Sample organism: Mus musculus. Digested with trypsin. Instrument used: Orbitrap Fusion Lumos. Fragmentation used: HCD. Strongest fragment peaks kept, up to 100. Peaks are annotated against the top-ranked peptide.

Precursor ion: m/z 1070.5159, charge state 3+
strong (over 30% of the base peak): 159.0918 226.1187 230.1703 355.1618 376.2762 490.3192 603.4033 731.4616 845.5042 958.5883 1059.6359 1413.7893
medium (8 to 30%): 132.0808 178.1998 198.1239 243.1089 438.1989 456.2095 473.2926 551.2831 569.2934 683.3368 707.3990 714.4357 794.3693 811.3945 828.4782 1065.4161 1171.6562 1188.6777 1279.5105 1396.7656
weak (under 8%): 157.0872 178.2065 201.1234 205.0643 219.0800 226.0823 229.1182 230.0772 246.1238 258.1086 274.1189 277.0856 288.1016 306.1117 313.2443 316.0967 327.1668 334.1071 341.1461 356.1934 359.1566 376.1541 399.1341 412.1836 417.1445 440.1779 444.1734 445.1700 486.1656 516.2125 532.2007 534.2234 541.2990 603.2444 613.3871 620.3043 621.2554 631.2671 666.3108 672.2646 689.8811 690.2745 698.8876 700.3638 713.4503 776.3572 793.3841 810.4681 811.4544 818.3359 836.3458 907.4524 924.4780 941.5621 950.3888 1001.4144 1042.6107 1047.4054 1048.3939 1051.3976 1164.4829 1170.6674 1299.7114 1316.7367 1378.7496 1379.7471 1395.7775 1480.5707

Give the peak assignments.
imm. W 159.0918; internal PQ-CO 198.1239; a2 201.1234; internal M(+15.99)G 205.0643; internal MS 219.0800; internal PQ 226.1187; b2 229.1182; internal ND 230.0772; whole tag 230.1703; internal QN 243.1089; internal SW-CO 246.1238; internal QE 258.1086; internal SW 274.1189; internal EM(+15.99) 277.0856; internal M(+15.99)GT-H2O 288.1016; internal M(+15.99)GT 306.1117; internal EM(+15.99)G-H2O 316.0967; internal EM(+15.99)G 334.1071; internal QET-H2O 341.1461; internal PQE 355.1618; internal LNQ 356.1934; internal QET 359.1566; b3 376.1541; y1 376.2762; internal NDVD 444.1734; internal SQND 445.1700; internal PQET 456.2095; y2-NH3 473.2926; y2 490.3192; b5-H2O 516.2125; b5 534.2234; internal PQETL 569.2934; b6-H2O 603.2444; y3 603.4033; b6 621.2554; internal PQETLN 683.3368; b7-H2O 690.2745; y10-NH3++ 698.8876; y10++ 707.3990; y4-H2O 713.4503; y4-NH3 714.4357; y4 731.4616; b8-H2O 818.3359; y5-NH3 828.4782; b8 836.3458; y5 845.5042; y6-NH3 941.5621; b9 950.3888; y6 958.5883; b10-CH4SO 1001.4144; y7-NH3 1042.6107; b10-H2O 1047.4054; b10-NH3 1048.3939; y7 1059.6359; b10 1065.4161; b11 1164.4829; y8-H2O 1170.6674; y8-NH3 1171.6562; y8 1188.6777; b12 1279.5105; y9-NH3 1299.7114; y9 1316.7367; y10-H2O 1395.7775; y10-NH3 1396.7656; y10 1413.7893

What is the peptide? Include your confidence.
VEM(+15.99)GTSSQNDVDMSWIPQETLNQINK(+229.16)
ID confidence: 99%

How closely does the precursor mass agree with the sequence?
A theoretical m/z of 1070.5146 puts the error at +1.2 ppm.